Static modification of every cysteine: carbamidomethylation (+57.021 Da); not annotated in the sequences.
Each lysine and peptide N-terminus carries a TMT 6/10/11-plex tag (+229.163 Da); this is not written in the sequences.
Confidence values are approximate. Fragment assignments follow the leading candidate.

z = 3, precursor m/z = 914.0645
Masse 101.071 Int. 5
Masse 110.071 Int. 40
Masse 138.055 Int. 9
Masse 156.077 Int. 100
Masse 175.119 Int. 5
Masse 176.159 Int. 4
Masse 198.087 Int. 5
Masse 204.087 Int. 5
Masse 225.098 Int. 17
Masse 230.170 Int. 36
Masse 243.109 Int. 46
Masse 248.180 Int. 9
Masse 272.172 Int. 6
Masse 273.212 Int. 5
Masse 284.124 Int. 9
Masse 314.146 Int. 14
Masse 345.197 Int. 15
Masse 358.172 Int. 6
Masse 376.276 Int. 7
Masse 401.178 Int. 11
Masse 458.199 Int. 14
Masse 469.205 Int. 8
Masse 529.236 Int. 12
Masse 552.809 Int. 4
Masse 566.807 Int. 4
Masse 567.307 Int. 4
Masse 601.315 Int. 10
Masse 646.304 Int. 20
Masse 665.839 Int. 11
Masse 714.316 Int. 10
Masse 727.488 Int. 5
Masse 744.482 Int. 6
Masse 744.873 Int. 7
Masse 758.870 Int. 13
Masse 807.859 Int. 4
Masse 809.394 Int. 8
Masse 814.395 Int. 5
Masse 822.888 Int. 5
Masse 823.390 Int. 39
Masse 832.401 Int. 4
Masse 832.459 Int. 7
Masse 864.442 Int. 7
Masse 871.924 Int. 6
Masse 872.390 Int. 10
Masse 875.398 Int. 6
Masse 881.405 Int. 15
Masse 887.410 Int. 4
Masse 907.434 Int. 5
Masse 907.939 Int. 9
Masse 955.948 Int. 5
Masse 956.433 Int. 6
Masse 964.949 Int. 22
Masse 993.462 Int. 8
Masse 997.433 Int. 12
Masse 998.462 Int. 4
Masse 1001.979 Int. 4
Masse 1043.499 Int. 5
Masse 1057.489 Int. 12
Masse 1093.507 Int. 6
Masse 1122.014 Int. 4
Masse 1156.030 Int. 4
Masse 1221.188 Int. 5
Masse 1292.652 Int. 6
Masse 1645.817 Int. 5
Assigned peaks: y1 +H (156.077); y2 +S (243.109); y3 +A (314.146); y4 +S (401.178); y5 +G (458.199); y6 +A (529.236); y8 +GQ (714.316); y11 +PAD (997.433); b1 +D (345.197); b3 +WD (646.304); b5^2 +KE (566.807); b9^2 (807.859); b12^2 +EPA (956.433); y2-H2O (225.098); b6-H3PO4^2 (601.315); b7-H3PO4^2 (665.839); b9-H3PO4^2 (758.870); b10-H3PO4^2 (823.390); b11-H3PO4^2 (871.924); b12-H3PO4^2 (907.434); b13-H3PO4^2 (964.949); b14-H3PO4^2 (993.462); b15-H3PO4^2 (1057.489); prec-H3PO4^3 (881.405); int. PAD (284.124); int. PADGQ (469.205); imm(Q) (101.071); imm(H) (110.071); whole tag (230.170); b5^2 13C (567.307); b12-H3PO4^2 13C (907.939)
Likeliest peptide: DWDKES(+79.97)EGEEPADGQAGSASH [99%]
Formula: C105[13C]8H169N28[15N]2O47P | Calculated monoisotopic mass: 2739.1703 Da | Mass error: +0.5 ppm | Bonds covered: 13 of 20 | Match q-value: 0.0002 | From protein: RRP15-like protein (Rrp15, Q5M947) | Location: 260-280 | Taxon: Rattus norvegicus | Measured neutral mass: 2739.172 Da | Residues whose order the peaks leave open: W2-D3, K4-E5, S6-E9, P11-A12, G14-Q15

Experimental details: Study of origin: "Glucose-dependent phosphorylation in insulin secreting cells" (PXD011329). The sample was taken from Rattus norvegicus. Recorded for this sample: strain: INS-1E; material: cell lysate; medium: Krebs-Ringer bicarbonate HEPES buffer; extract: TiO2 phosphopeptide-enriched; multiplexed conditions: high glucose 16.7 mM and low glucose 2.5 mM at 5, 30 and 60 min. Proteins were digested with trypsin. The peptides were measured on LTQ Orbitrap Elite.